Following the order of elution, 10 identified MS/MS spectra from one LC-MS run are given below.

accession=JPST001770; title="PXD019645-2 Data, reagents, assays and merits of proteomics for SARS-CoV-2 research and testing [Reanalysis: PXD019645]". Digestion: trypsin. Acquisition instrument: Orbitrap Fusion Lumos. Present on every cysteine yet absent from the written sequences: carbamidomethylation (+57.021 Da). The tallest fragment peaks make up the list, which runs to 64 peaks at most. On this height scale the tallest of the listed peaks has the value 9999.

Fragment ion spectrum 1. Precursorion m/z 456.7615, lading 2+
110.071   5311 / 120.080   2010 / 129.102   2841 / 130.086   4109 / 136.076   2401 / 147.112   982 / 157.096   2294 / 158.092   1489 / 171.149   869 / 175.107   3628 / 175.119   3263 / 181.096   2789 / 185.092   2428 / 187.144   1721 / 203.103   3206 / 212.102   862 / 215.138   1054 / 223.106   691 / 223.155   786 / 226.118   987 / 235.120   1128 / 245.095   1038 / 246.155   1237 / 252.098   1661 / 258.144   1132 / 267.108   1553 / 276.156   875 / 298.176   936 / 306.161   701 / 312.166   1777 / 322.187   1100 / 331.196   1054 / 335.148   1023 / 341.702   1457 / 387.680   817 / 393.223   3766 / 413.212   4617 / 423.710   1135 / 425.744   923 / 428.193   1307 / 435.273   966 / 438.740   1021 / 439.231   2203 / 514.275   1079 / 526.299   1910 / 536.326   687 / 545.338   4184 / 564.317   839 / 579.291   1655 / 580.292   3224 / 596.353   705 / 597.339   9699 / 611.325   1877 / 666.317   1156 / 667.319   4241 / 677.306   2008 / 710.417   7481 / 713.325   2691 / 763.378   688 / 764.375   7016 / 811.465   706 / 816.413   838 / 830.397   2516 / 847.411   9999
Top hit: TTLALHEK [very high, 99%]
Mods: none
Bond coverage: 7 of 7
Explained peaks: 597.339 -> y5 | 710.417 -> y6 | 110.071 -> immonium H | 413.212 -> y3 | 130.086 -> y1-NH3 | 175.107 -> a2 | 203.103 -> b2 | 129.102 -> y1-H2O | 185.092 -> b2-H2O | 526.299 -> y4 | 258.144 -> y2-H2O | 322.187 -> int ALH | 147.112 -> y1 | 435.273 -> int LALH | 298.176 -> b3-H2O | 276.156 -> y2 | 811.465 -> y7

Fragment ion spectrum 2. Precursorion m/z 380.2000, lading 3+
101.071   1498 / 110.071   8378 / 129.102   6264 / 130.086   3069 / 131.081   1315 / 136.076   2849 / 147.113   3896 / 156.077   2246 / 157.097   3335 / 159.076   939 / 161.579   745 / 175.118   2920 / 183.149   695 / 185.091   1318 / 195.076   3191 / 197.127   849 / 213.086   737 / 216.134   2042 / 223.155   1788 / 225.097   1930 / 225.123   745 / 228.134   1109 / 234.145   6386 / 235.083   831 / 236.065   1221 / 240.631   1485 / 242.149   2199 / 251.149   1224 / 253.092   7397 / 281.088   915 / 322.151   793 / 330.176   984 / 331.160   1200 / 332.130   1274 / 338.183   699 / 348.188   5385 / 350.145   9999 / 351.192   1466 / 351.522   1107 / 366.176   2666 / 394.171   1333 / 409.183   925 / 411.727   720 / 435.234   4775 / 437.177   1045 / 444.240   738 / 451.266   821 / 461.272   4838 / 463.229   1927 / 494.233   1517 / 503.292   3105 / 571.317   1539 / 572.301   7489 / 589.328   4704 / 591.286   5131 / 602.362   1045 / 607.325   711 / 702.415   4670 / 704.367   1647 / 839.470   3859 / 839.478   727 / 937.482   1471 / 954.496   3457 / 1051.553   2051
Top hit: SPDHIQLNSK [very high, 99%]
Mods: none
Bond coverage: 9 of 9
Explained peaks: 350.145 -> int PDH | 110.071 -> immonium H | 572.301 -> y5-NH3 | 253.092 -> int DH | 234.145 -> y2 | 129.102 -> y1-H2O | 348.188 -> y3 | 591.286 -> int PDHIQ | 461.272 -> y4 | 589.328 -> y5 | 702.415 -> y6 | 147.113 -> y1 | 839.470 -> y7 | 954.496 -> y8 | 157.097 -> a2 | 130.086 -> y1-NH3 | 366.176 -> int DHI | 242.149 -> int IQ | 1051.553 -> y9 | 216.134 -> y2-H2O | 225.097 -> int DH-CO | 463.229 -> int PDHI | 223.155 -> int HI-CO | 704.367 -> int PDHIQL | 571.317 -> y5-H2O | 494.233 -> int DHIQ | 101.071 -> immonium Q | 937.482 -> y8-NH3 | 185.091 -> b2 | 251.149 -> int HI | 331.160 -> y3-NH3 | 228.134 -> int LN | 437.177 -> b4 | 330.176 -> y3-H2O | 409.183 -> a4 | 444.240 -> y4-NH3 | 213.086 -> int PD | 411.727 -> y7-NH3++

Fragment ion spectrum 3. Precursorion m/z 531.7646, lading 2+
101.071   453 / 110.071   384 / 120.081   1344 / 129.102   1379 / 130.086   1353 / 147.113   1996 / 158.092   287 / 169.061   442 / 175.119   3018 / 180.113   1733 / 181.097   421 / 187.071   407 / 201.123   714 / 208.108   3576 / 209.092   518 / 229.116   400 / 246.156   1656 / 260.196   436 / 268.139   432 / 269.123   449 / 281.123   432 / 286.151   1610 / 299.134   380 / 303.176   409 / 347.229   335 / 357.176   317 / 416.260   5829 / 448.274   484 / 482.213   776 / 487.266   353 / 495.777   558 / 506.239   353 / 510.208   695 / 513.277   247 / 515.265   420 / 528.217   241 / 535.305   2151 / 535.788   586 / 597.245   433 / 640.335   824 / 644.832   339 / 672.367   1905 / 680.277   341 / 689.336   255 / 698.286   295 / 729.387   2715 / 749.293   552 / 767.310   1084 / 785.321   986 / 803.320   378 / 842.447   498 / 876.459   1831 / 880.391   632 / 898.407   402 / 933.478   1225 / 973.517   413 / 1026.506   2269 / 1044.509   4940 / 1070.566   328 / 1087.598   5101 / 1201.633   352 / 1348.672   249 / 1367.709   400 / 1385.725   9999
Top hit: EGFGHSTSLK [very high, 99%]
Mods: none
Bond coverage: 9 of 9
Explained peaks: 729.387 -> y7 | 535.305 -> y5 | 147.113 -> y1 | 672.367 -> y6 | 876.459 -> y8 | 129.102 -> y1-H2O | 130.086 -> y1-NH3 | 120.081 -> immonium F | 933.478 -> y9 | 785.321 -> b8-H2O | 510.208 -> b5-H2O | 448.274 -> y4 | 169.061 -> b2-H2O | 260.196 -> y2 | 597.245 -> b6-H2O | 187.071 -> b2 | 898.407 -> b9-H2O | 110.071 -> immonium H | 803.320 -> b8 | 347.229 -> y3 | 698.286 -> b7-H2O | 528.217 -> b5

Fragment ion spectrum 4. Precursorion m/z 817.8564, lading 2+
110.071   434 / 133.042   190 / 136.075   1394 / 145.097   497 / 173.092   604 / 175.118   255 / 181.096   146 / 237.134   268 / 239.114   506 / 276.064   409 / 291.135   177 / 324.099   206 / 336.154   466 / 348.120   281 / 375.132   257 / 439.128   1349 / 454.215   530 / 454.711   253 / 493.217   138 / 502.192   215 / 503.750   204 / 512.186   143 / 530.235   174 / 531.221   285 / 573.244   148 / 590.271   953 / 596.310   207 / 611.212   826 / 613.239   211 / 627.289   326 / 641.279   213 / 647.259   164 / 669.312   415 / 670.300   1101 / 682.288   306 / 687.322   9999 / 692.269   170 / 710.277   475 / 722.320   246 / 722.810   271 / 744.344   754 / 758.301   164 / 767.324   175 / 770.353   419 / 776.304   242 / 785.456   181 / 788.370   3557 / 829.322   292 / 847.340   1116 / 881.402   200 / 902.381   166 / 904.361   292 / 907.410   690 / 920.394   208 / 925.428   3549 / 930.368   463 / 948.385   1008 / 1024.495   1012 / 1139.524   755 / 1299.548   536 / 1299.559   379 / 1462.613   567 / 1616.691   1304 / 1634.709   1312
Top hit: TAYCDVHTPPGCTR [very high, 99%]
Mods: only the fixed ones
Bond coverage: 11 of 13
Explained peaks: 687.322 -> y6 | 788.370 -> y7 | 925.428 -> y8 | 136.075 -> immonium Y | 439.128 -> int YCD | 1634.709 -> parent | 847.340 -> b7 | 670.300 -> y6-NH3 | 1024.495 -> y9 | 948.385 -> b8 | 590.271 -> y5 | 611.212 -> b5 | 1139.524 -> y10 | 907.410 -> y8-H2O | 173.092 -> b2 | 1462.613 -> y12 | 454.215 -> y8-H2O++ | 239.114 -> int HT | 145.097 -> a2 | 710.277 -> b6 | 336.154 -> b3 | 930.368 -> b8-H2O | 110.071 -> immonium H | 770.353 -> y7-H2O | 669.312 -> y6-H2O | 276.064 -> int CD | 1299.559 -> y11 | 682.288 -> a6 | 829.322 -> b7-H2O | 722.810 -> y12-H2O++ | 237.134 -> int VH | 375.132 -> int CDV | 175.118 -> y1 | 641.279 -> y11-H2O++ | 920.394 -> a8 | 324.099 -> int YC | 503.750 -> y9-H2O++ | 133.042 -> immonium C(cam) | 767.324 -> y13++ | 692.269 -> b6-H2O | 573.244 -> y5-NH3 | 493.217 -> y4

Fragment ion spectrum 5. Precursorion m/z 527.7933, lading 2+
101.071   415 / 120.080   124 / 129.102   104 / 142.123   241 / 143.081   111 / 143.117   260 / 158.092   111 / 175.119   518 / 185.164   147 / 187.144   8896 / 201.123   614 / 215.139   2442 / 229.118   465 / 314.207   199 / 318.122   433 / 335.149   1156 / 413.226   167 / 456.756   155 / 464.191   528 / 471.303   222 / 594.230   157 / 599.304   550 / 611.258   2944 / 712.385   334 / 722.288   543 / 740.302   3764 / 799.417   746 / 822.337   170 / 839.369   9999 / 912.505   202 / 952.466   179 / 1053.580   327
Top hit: AALSLWTHR [high, 90%]
Mods: none
Bond coverage: 6 of 8
Explained peaks: 799.417 -> y6 | 599.304 -> y4 | 175.119 -> y1 | 712.385 -> y5 | 912.505 -> y7 | 413.226 -> y3 | 456.756 -> y7++ | 143.081 -> b2 | 158.092 -> y1-NH3

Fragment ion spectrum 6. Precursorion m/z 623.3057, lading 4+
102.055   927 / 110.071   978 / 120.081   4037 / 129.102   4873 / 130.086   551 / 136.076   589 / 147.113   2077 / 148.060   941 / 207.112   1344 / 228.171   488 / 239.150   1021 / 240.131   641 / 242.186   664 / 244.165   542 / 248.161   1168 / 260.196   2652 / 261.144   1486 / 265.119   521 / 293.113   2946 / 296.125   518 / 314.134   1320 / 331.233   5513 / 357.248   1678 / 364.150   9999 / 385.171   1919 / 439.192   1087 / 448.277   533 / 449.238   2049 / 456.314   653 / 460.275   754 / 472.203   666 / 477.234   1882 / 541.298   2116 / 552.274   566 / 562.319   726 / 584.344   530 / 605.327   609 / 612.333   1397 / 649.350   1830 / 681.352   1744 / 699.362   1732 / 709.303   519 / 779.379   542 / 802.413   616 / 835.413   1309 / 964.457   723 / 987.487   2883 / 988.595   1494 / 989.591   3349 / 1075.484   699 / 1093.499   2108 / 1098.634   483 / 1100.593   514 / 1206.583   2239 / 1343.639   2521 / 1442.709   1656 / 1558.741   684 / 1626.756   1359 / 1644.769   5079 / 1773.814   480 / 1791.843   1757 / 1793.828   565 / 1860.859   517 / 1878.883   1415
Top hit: KVPSEASFSDVHLEEGESNSLTK [very high, 99%]
Mods: none
Bond coverage: 17 of 22
Explained peaks: 1644.769 -> y15 | 129.102 -> y1-H2O | 120.081 -> immonium F | 1343.639 -> y12 | 1206.583 -> y11 | 541.298 -> b5 | 1093.499 -> y10 | 147.113 -> y1 | 385.171 -> int PSEA | 649.350 -> y6 | 1791.843 -> y16 | 681.352 -> b7-H2O | 699.362 -> b7 | 1442.709 -> y13 | 1878.883 -> y17 | 612.333 -> b6 | 1626.756 -> y15-H2O | 314.134 -> int PSE | 835.413 -> y8 | 248.161 -> y2 | 439.192 -> int SDVH | 110.071 -> immonium H | 102.055 -> immonium E | 562.319 -> y5 | 964.457 -> y9 | 1075.484 -> y10-H2O | 472.203 -> int PSEAS | 130.086 -> y1-NH3 | 779.379 -> y14++ | 448.277 -> y4 | 296.125 -> int PSE-H2O | 1860.859 -> y17-H2O | 228.171 -> b2 | 1773.814 -> y16-H2O

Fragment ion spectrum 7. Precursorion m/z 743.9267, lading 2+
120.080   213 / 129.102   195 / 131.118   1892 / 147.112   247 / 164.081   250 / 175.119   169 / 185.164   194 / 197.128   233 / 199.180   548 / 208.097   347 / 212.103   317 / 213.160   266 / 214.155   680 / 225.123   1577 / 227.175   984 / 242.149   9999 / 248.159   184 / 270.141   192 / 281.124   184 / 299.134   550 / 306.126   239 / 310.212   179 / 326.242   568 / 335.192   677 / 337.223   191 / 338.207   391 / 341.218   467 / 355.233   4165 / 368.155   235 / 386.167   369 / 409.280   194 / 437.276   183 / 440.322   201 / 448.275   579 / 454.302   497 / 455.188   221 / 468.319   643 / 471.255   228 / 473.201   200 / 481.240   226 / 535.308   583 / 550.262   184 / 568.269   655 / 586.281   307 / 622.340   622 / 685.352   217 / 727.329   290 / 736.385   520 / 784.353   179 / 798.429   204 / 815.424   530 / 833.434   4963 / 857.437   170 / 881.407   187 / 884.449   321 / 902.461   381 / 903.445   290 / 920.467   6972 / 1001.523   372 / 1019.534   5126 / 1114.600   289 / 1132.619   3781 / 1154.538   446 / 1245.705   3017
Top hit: LQILVSPNSSLSTK [very high, 99%]
Mods: none
Bond coverage: 12 of 13
Explained peaks: 242.149 -> b2 | 920.467 -> y9 | 1019.534 -> y10 | 833.434 -> y8 | 355.233 -> b3 | 1132.619 -> y11 | 1245.705 -> y12 | 225.123 -> b2-NH3 | 227.175 -> int IL | 214.155 -> a2 | 335.192 -> y3 | 468.319 -> b4 | 622.340 -> y6 | 535.308 -> y5 | 448.275 -> y4 | 326.242 -> int ILV | 299.134 -> int SPN | 199.180 -> int IL-CO | 815.424 -> y8-H2O | 736.385 -> y7 | 454.302 -> int QILV | 338.207 -> b3-NH3 | 902.461 -> y9-H2O | 1001.523 -> y10-H2O | 386.167 -> int SPNS | 212.103 -> int PN | 586.281 -> int PNSSLS | 903.445 -> y9-NH3 | 1114.600 -> y11-H2O | 213.160 -> int LV | 147.112 -> y1 | 440.322 -> a4 | 129.102 -> y1-H2O | 185.164 -> int LV-CO | 337.223 -> b3-H2O | 248.159 -> y2 | 281.124 -> int SPN-H2O

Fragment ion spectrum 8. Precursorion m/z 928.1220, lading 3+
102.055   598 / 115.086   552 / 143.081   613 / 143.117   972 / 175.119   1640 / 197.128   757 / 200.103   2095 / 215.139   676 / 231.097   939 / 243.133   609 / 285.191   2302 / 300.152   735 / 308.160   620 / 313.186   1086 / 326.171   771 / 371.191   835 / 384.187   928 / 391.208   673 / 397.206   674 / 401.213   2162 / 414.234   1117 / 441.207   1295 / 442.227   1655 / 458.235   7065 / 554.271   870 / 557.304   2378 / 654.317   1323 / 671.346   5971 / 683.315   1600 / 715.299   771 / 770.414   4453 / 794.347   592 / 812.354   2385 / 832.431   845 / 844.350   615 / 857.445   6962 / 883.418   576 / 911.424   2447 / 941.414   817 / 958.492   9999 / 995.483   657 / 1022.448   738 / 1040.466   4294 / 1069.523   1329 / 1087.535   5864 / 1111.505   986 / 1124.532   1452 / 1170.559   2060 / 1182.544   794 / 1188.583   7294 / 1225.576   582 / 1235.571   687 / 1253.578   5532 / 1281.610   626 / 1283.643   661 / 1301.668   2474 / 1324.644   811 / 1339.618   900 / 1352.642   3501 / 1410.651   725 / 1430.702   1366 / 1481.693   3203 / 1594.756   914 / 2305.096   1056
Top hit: AAGLEPVGHYEEVELTETSVNVGPER [very high, 99%]
Mods: none
Bond coverage: 20 of 25
Explained peaks: 958.492 -> y9 | 1188.583 -> y11 | 458.235 -> y4 | 857.445 -> y8 | 671.346 -> y6 | 1087.535 -> y10 | 1253.578 -> b12 | 770.414 -> y7 | 1352.642 -> b13 | 1481.693 -> b14 | 1301.668 -> y12 | 557.304 -> y5 | 285.191 -> a4 | 401.213 -> y3 | 200.103 -> b3 | 442.227 -> b5 | 175.119 -> y1 | 683.315 -> int PVGHYE | 1124.532 -> b11 | 1430.702 -> y13 | 1069.523 -> y10-H2O | 654.317 -> y6-NH3 | 441.207 -> y4-NH3 | 414.234 -> a5 | 313.186 -> b4 | 231.097 -> int TE | 384.187 -> y3-NH3 | 554.271 -> int PVGHY | 832.431 -> b9 | 371.191 -> int AGLE | 1324.644 -> a13 | 326.171 -> int EPV | 197.128 -> int PV | 300.152 -> int GLE | 215.139 -> int LT | 397.206 -> int GLEP | 391.208 -> int PVGH | 995.483 -> b10 | 308.160 -> int EPV-H2O | 143.081 -> b2 | 243.133 -> int LE | 102.055 -> immonium E | 1225.576 -> a12 | 115.086 -> a2

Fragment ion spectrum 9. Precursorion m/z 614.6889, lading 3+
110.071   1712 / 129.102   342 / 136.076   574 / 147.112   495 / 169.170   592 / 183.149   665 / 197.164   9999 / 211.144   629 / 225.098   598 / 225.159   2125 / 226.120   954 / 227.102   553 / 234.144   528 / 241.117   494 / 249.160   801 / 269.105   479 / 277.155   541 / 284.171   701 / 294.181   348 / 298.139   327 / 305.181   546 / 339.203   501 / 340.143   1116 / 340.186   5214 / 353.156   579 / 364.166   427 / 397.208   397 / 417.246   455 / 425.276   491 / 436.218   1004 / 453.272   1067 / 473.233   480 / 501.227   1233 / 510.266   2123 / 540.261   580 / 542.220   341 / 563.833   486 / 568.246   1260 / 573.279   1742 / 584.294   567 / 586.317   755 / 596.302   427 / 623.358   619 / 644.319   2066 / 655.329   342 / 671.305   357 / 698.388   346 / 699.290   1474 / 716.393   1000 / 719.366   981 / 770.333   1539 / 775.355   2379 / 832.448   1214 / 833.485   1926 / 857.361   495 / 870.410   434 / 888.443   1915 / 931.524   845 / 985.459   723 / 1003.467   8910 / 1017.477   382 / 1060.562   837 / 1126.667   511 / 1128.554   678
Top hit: YLTPQLPPVPIIPEHK [high, 90%]
Mods: none
Bond coverage: 6 of 15
Explained peaks: 510.266 -> y4 | 833.485 -> y7 | 110.071 -> immonium H | 716.393 -> b6 | 249.160 -> a2 | 284.171 -> y2 | 136.076 -> immonium Y | 277.155 -> b2 | 1126.667 -> y10 | 147.112 -> y1 | 563.833 -> y10++ | 417.246 -> y7++ | 698.388 -> b6-H2O | 129.102 -> y1-H2O

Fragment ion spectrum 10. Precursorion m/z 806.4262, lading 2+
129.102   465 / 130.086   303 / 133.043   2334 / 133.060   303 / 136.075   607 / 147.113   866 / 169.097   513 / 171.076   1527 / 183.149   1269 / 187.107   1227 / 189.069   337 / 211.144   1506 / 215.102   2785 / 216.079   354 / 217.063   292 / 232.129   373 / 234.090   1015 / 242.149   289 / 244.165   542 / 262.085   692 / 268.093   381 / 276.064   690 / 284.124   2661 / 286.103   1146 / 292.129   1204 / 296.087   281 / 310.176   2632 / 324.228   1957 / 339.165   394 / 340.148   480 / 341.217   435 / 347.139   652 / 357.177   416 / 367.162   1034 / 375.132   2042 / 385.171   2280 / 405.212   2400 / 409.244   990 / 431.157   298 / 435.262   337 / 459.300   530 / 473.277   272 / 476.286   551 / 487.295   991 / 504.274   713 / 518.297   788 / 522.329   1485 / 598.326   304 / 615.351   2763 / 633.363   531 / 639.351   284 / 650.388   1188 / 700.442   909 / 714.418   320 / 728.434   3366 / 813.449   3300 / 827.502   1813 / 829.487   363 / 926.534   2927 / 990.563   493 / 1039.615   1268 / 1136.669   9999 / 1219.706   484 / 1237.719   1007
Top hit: VDCTPLLYQLVYK [very high, 99%]
Mods: only the fixed ones
Bond coverage: 11 of 12
Explained peaks: 1136.669 -> y9 | 728.434 -> int PLLYQL | 813.449 -> y6 | 926.534 -> y7 | 215.102 -> b2 | 615.351 -> int PLLYQ | 310.176 -> y2 | 405.212 -> int LYQ | 133.043 -> immonium C(cam) | 375.132 -> b3 | 324.228 -> int PLL | 211.144 -> int PL | 522.329 -> y4 | 183.149 -> int PL-CO | 1039.615 -> y8 | 187.107 -> a2 | 292.129 -> int YQ | 650.388 -> y5 | 234.090 -> int CT-CO | 1237.719 -> y10 | 409.244 -> y3 | 147.113 -> y1 | 518.297 -> int LLYQ | 262.085 -> int CT | 276.064 -> int DC | 347.139 -> a3 | 136.075 -> immonium Y | 633.363 -> y5-NH3 | 1219.706 -> y10-H2O | 129.102 -> y1-H2O | 341.217 -> int QLV | 130.086 -> y1-NH3 | 242.149 -> int QL